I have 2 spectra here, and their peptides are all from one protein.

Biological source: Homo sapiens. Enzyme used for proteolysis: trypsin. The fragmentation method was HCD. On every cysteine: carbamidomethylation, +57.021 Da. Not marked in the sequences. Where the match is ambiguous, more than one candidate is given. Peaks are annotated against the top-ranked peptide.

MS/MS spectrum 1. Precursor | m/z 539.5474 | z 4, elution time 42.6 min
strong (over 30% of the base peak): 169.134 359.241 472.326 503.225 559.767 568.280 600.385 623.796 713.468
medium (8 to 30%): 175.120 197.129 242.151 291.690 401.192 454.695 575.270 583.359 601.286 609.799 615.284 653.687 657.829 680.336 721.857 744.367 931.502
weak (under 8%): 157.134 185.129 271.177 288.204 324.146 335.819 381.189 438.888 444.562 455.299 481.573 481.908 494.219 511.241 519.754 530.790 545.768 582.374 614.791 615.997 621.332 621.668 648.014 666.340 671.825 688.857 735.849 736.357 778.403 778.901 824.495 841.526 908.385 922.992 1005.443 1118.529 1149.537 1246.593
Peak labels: 175.120 y1 +R; 288.204 y2 +L; 359.241 y3 +A; 472.326 y4 +L; 600.385 y5 +Q; 713.468 y6 +L; 841.526 y7 +Q; 931.502 y16 2+; 621.332 y16 3+; 653.687 y17 3+ +P; 197.129 b2 +PV; 601.286 b11 2+; 401.192 b11 3+; 657.829 b12 2+ +L; 438.888 b12 3+; 721.857 b13 2+ +Q; 481.573 b13 3+; 778.403 b14 2+ +L; 271.177 y2-NH3; 455.299 y4-NH3; 583.359 y5-NH3; 824.495 y7-NH3; 922.992 y16-NH3 2+; 169.134 a2; 157.134 LA-CO internal; 185.129 LA internal; 242.151 LQ internal; 481.908 b13 3+ iso1; 621.668 y16 3+ iso1; 778.901 b14 2+ iso1
Interpretation: PVPPASHRDEDLQLQLALR (prob. 99%)

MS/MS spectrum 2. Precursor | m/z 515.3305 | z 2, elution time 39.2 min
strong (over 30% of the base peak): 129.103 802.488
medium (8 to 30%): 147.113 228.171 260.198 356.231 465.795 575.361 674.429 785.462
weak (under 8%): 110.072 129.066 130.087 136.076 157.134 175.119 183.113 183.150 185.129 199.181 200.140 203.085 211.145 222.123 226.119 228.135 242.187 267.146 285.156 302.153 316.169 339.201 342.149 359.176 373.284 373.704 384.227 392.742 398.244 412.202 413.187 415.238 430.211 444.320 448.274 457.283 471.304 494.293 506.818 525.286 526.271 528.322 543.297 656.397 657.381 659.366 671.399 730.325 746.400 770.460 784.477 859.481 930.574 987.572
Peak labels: 147.113 y1 +K; 260.198 y2 +L; 373.284 y3 +L; 444.320 y4 +A; 575.361 y5 +M; 674.429 y6 +V; 802.488 y7 +Q; 930.574 y8 +K; 465.795 y8 2+; 228.171 b2 +VK; 356.231 b3 +Q; 657.381 b6 +VMA; 770.460 b7 +L; 129.103 y1-H2O; 130.087 y1-NH3; 242.187 y2-H2O; 785.462 y7-NH3; 457.283 y8-NH3 2+; 211.145 b2-NH3; 339.201 b3-NH3; 506.818 parent-NH3 2+; 157.134 AL-CO internal; 185.129 AL internal; 200.140 QV-CO internal; 203.085 MA internal; 228.135 QV internal; 302.153 VMA internal; 316.169 MAL internal; 359.176 QVM internal; 415.238 VMAL internal; 430.211 QVMA internal
Interpretation: VKQVMALLK (prob. 99%)

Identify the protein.
Epsin-3 (EPN3, Q9H201).

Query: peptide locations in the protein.
VKQVMALLK (127-135), PVPPASHRDEDLQLQLALR (228-246).

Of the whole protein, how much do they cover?
Of the 632 residues in the protein, the peptides cover 28, or 4%.